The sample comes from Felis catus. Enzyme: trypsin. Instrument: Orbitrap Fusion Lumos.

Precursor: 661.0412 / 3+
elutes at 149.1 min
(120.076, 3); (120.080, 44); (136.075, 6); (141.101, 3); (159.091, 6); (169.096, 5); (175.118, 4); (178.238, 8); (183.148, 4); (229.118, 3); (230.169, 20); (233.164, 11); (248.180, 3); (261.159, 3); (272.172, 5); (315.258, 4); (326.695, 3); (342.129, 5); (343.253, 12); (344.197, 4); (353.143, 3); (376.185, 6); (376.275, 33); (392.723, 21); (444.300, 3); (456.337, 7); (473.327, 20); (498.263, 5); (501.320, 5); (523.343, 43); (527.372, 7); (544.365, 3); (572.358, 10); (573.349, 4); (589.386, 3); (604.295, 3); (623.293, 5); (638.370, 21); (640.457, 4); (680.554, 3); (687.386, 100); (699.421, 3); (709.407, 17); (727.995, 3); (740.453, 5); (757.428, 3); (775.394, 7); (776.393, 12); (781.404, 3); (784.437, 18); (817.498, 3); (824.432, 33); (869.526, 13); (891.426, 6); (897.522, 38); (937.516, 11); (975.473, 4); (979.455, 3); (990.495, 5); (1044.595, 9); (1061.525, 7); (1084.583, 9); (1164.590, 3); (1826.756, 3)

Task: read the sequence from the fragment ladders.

The precursor has m/z 661.0412 and charge 3+, which gives a neutral mass of 1980.102 Da.

y-ion series, C-terminus onward, starting at 19.018 (water plus a proton):
y1 376.275: +357.257 = K(+229.16)
y2 523.343: +147.068 = F
y3 638.370: +115.027 = D
y4 709.407: +71.037 = A
y5 824.432: +115.025 = D
y6 937.516: +113.084 = L/I
y7 1084.583: +147.067 = F
Whole peptide (MH+) minus the last y ion: 896.53 = residues not identified by this step

The b-ion series, read from the N-terminus, with a start of 1.007 (one proton):
b1 343.253: +342.246 = L/I with the terminal +229.16
b2 444.300: +101.047 = T
b3 501.320: +57.020 = G
b4 572.358: +71.038 = A
b5 687.386: +115.028 = D
b6 784.437: +97.051 = P
b7 897.522: +113.085 = L/I
b8 1044.595: +147.073 = F

The assignment is [TMT6plex]-LTGADPIFIDADFK[TMT6plex], and calculation gives its mass as 1980.097 Da. The mass differences alone cannot distinguish L from I.

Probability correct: 99%
Interpreted peaks:
ion	m/z
y1	376.275
y2	523.343
y3	638.370
y4	709.407
y5	824.432
y6	937.516
y7	1084.583
b1	343.253
b2	444.300
b3	501.320
b4	572.358
b5	687.386
b6	784.437
b7	897.522
b8	1044.595
a1	315.258
a3	473.327
a4	544.365
a7	869.526
int. ID	229.118
int. IF-28	233.164
int. IF	261.159
int. FID	376.185
Imm-F	120.080
intact tag	230.169